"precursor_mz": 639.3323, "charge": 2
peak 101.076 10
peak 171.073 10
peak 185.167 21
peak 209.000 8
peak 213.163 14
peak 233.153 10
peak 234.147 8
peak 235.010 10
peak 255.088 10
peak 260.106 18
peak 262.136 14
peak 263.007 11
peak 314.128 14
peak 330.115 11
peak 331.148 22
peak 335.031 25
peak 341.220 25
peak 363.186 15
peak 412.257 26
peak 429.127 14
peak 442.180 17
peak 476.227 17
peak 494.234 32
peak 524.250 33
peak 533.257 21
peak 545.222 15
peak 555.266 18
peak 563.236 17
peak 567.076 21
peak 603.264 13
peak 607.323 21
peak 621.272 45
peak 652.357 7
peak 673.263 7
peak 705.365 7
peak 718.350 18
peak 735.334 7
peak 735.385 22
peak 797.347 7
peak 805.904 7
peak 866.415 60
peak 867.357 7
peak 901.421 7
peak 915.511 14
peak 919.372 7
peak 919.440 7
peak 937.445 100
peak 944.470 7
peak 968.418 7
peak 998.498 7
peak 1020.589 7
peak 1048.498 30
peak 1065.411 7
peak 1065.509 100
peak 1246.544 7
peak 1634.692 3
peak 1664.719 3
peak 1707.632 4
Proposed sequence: VLQAMQLMTDK
Estimated confidence: 0.99
PTMs: none
Error: -1.5 ppm
Cleavages seen: 7 of 10
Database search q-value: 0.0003
Neutral mass: 1276.650 Da
Peak labels: 185.17 a2; 213.16 b2; 260.11 internal-MQ; 262.14 y2; 341.22 b3; 363.19 y3; 412.26 b4; 494.23 y4; 524.25 y9-H2O++; 533.26 y9++; 607.32 y5; 718.35 y6-NH3; 866.42 y7; 919.44 y8-H2O; 937.45 y8; 998.50 b9-H2O; 1048.50 y9-NH3; 1065.51 y9

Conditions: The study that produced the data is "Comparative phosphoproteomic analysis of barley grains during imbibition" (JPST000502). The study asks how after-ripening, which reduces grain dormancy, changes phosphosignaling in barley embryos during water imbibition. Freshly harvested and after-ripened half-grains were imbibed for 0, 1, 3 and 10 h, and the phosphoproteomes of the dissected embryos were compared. Sample details: organism: Hordeum vulgare; strain: Golden Promise; material: embryo; extract: phosphopeptide enrichment (HAMMOC, titania). The protease used was trypsin. Spectrometer: TripleTOF 5600.